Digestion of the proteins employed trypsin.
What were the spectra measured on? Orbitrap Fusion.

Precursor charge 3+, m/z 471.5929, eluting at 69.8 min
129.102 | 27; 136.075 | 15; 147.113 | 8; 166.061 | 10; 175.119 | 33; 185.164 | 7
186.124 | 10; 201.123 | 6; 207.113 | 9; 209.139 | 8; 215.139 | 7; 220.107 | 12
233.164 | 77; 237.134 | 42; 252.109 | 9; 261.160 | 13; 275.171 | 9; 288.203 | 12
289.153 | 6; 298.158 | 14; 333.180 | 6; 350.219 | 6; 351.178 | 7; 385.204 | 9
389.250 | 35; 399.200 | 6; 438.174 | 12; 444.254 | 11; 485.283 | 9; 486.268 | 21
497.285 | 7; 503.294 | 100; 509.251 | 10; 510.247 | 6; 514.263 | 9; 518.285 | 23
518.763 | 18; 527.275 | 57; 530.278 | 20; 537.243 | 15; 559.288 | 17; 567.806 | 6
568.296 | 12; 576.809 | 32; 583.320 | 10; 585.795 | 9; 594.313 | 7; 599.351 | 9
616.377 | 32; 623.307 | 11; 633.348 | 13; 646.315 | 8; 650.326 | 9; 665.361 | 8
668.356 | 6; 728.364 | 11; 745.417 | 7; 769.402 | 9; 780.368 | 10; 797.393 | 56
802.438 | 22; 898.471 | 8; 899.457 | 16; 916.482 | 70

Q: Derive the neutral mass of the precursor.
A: The m/z less the proton mass (1.00728), all multiplied by 3, is 1411.757 Da.

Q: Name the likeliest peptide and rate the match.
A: FIVHNGEINTIR (prob. 99%)

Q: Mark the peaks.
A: 175.119 is y1, 288.203 is y2, 389.250 is y3, 503.294 is y4, 616.377 is y5, 745.417 is y6, 802.438 is y7, 916.482 is y8, 527.275 is y9^2, 576.809 is y10^2, 633.348 is y11^2, 261.160 is b2, 497.285 is b4, 668.356 is b6, 797.393 is b7, 399.200 is b7^2, 186.124 is y3-18^2, 485.283 is y4-18, 486.268 is y4-17, 599.351 is y5-17, 898.471 is y8-18, 899.457 is y8-17, 518.763 is y9-17^2, 567.806 is y10-18^2, 568.296 is y10-17^2, 780.368 is b7-17, 233.164 is a2, 769.402 is a7, 209.139 is int VH-28, 215.139 is int TI, 237.134 is int VH, 252.109 is int HN, 350.219 is int IVH, 351.178 is int VHN, 438.174 is int HNGE

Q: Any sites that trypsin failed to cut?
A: Zero.

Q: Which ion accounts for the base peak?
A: The m/z 503.294 peak is y4, meaning the last 4 residues (NTIR), charge 1+.

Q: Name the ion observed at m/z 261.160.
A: m/z 261.160 represents b2, namely the first 2 residues (FI), charge 1+.